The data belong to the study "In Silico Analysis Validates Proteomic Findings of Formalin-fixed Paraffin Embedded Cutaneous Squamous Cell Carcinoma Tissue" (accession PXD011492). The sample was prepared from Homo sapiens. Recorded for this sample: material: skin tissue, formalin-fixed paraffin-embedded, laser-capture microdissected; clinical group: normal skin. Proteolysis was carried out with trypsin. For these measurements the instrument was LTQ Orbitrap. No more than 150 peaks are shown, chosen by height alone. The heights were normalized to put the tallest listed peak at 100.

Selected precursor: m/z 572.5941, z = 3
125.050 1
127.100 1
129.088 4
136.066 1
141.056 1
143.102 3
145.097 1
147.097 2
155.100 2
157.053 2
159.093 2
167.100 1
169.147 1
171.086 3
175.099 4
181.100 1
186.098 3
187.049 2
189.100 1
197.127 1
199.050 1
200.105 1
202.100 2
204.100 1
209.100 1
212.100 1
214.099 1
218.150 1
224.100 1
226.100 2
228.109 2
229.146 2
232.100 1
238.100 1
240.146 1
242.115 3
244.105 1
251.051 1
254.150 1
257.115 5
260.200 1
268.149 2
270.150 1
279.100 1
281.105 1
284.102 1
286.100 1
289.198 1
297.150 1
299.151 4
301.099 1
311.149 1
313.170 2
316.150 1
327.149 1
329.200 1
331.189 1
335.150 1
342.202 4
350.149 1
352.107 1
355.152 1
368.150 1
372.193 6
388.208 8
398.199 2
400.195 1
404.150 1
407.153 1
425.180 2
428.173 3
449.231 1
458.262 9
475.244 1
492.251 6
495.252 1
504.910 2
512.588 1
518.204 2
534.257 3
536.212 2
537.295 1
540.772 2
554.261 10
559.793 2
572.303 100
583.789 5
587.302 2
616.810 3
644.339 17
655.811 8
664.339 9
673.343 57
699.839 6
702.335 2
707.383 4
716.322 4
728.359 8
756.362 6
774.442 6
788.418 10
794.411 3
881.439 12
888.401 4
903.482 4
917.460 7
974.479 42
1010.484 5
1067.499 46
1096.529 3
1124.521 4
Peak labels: 492.251 y4 | 707.383 y6 +SK | 794.411 y7 +S | 881.439 y8 +S | 1010.484 y9 +E | 1067.499 y10 +G | 534.257 y10^2 | 583.789 y11^2 +V | 655.811 y13^2 +GS | 204.100 a2
Hits:
#1 (+57.02)-SSSSGSVGESSSKGPRY (prob. 40%)
Precursor neutral mass: 1714.760 Da